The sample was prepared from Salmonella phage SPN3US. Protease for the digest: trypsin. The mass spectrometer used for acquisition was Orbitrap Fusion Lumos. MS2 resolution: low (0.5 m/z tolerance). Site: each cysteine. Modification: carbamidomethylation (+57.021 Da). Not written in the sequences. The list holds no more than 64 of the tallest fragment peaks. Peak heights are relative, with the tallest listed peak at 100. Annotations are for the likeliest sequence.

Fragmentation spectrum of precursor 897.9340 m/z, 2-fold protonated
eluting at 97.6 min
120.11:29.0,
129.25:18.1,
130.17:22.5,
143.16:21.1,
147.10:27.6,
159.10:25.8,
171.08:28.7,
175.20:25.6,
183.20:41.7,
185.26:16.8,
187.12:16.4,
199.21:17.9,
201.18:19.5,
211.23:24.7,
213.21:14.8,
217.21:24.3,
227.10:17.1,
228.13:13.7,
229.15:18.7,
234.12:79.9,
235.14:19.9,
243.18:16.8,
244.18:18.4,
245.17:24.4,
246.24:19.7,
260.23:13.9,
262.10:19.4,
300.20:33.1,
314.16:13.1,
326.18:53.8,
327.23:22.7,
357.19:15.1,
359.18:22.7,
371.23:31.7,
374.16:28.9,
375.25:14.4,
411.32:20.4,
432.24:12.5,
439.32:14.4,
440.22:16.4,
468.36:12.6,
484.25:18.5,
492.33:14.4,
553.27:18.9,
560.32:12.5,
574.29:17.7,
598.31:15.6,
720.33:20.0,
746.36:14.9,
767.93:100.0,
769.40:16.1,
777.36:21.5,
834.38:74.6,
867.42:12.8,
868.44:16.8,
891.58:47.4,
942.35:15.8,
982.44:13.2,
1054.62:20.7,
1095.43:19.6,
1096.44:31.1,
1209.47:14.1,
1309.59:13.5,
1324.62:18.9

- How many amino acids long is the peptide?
  Peptide length = 14 residues.

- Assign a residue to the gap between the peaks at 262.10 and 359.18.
  The spacing comes out at 97.08. That corresponds to proline (P), residue mass 97.05.

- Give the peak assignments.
  147.10,y1
432.24,y3
560.32,y4
720.33,y5
867.42,y6
1095.43,y8
262.10,b2
359.18,b3
130.17,y1-17
229.15,y2-17
244.18,b2-18
245.17,b2-17
234.12,a2
120.11,imm F
159.10,imm W

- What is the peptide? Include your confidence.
  NFPLDINNFCQWVK (prob. 99%)